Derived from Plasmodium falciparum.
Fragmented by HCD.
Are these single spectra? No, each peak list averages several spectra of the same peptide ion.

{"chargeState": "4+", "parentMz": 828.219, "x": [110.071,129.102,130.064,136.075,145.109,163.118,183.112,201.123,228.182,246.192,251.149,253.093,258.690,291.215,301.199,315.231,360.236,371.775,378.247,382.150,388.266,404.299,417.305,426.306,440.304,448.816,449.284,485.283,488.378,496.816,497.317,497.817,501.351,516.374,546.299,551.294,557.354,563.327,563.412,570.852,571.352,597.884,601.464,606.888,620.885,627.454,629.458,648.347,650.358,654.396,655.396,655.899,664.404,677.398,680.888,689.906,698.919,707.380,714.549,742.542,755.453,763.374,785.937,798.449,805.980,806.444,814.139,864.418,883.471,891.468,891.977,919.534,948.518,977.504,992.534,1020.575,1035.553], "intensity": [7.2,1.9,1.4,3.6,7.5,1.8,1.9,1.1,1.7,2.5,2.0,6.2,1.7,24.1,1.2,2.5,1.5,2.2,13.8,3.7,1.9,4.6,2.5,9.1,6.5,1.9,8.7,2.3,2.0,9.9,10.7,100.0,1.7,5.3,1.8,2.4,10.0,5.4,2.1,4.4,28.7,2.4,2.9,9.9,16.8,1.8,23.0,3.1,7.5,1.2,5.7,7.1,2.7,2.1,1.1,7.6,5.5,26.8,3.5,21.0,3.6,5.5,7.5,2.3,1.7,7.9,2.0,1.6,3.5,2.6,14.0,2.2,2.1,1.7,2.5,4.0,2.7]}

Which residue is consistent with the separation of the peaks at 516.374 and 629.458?
The interval measures 113.084 and matches leucine or isoleucine (L/I), residue mass 113.084.

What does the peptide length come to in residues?
It has 25 residues.

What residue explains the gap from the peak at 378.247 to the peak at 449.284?
The observed gap, 71.037, agrees with the residue mass of alanine (A), 71.037.

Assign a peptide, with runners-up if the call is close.
[iTRAQ4plex]-K[iTRAQ4plex]VLIHDFVSSLPDK[iTRAQ4plex]YDTLVGSNASK[iTRAQ4plex], 99%

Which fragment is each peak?
110.07 is imm H | 136.08 is imm Y | 145.11 is whole tag | 183.11 is internal-SL-H2O | 201.12 is internal-SL | 251.15 is internal-IH | 253.09 is internal-HD | 258.69 is b2++ | 291.22 is y1 | 315.23 is b3++ | 360.24 is y2-H2O | 371.78 is b4++ | 378.25 is y2 | 417.31 is b1 | 440.30 is b5++ | 449.28 is y3 | 485.28 is internal-PDK[iTRAQ4plex] | 488.38 is a2 | 497.82 is b6++ | 516.37 is b2 | 546.30 is y4-NH3 | 551.29 is internal-DK[iTRAQ4plex]Y | 563.33 is y4 | 571.35 is b7++ | 601.46 is a3 | 620.89 is b8++ | 629.46 is b3 | 648.35 is internal-PDK[iTRAQ4plex]Y | 650.36 is y5 | 655.40 is b9-H2O++ | 655.90 is b9-H2O++ M+1 | 664.40 is b9++ | 698.92 is b10-H2O++ | 707.38 is y6 | 714.55 is a4 | 742.54 is b4 | 755.45 is b11-H2O++ | 763.37 is internal-PDK[iTRAQ4plex]YD | 785.94 is y12++ | 806.44 is y7 | 864.42 is internal-PDK[iTRAQ4plex]YDT | 883.47 is y14-NH3++ | 891.98 is y14++ | 919.53 is y8 | 948.52 is y15++ | 1020.58 is y9 | 1035.55 is y17++

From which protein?
Multidrug resistance protein 1 (PF3D7_0523000, Q7K6A5), residues 538 to 562.